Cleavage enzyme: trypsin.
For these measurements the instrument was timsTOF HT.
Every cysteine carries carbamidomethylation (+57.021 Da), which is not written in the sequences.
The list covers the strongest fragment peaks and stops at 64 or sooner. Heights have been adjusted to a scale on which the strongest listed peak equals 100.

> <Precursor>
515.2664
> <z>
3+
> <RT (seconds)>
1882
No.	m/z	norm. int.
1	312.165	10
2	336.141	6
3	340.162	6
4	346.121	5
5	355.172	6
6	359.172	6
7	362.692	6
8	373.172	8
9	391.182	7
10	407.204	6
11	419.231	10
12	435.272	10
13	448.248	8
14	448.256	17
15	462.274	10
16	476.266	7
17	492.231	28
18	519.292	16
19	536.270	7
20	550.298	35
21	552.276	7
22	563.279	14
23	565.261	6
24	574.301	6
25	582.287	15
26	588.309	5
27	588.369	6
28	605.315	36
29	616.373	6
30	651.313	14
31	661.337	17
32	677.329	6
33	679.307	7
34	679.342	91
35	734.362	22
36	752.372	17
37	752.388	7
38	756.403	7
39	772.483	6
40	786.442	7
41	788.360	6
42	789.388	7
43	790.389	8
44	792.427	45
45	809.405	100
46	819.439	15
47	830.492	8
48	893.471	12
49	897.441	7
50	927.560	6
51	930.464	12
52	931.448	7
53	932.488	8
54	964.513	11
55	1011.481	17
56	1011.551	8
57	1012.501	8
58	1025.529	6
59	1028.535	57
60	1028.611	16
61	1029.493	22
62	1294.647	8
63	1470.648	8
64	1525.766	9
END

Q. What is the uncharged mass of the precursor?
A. 1542.777 Da. Working: subtract the proton mass 1.00728 from the m/z, then multiply by 3.

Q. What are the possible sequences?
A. {"HAEKNATIEDFIR": "secure"}

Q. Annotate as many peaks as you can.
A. 435.272 is y3; 550.298 is y4; 679.342 is y5; 792.427 is y6; 893.471 is y7; 964.513 is y8; 752.372 is b7; 661.337 is y5-H2O; 734.362 is b7-H2O
Probable co-eluting peptide: GYGFITEDK/2 at m/z 515.25, with 391.182 is y3; 492.231 is y4; 605.315 is y5; 752.388 is y6; 809.405 is y7